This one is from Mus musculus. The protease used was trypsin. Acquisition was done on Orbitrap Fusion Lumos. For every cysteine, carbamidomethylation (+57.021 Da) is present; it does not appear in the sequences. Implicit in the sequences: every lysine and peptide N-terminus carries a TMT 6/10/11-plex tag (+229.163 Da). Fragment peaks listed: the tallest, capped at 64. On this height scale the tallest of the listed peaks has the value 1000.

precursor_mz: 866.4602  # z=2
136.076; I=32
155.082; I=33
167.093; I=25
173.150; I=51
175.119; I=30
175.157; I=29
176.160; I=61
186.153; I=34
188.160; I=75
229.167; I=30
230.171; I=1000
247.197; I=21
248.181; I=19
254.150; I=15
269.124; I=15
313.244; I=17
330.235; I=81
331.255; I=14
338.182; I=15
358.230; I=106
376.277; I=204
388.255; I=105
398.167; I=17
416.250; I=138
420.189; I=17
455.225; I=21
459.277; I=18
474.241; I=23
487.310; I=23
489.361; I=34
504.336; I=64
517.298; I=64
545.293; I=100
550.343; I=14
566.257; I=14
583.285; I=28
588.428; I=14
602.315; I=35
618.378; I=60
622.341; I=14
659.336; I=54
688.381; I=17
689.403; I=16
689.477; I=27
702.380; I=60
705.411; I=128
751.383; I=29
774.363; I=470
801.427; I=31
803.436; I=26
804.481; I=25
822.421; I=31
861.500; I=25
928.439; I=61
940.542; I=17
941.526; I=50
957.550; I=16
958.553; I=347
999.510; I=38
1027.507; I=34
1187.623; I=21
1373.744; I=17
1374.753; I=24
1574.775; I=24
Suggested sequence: WEGGDPGVSNQK
ID confidence: 0.99
Could also be: none in contention
Molecular formula: C70[13C]8H120N18[15N]2O24
Error: +3.8 ppm
Cleavages seen: 11 of 11
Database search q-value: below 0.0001
Observed mass: 1730.906 Da
Order not shown by the fragments: none
Annotation: internal PG 155.082 | intact tag 230.171 | internal PGV 254.150 | y1 376.277 | a1 388.255 | b1 416.250 | internal PGVSN 455.225 | y2-NH3 487.310 | y2 504.336 | a2 517.298 | b2 545.293 | internal PGVSNQ 583.285 | b3 602.315 | y3 618.378 | b4 659.336 | y4-NH3 688.381 | y4 705.411 | b5 774.363 | y5 804.481 | y6 861.500 | b7 928.439 | y7-H2O 940.542 | y7-NH3 941.526 | y7 958.553 | a8 999.510 | b8 1027.507 | y10 1187.623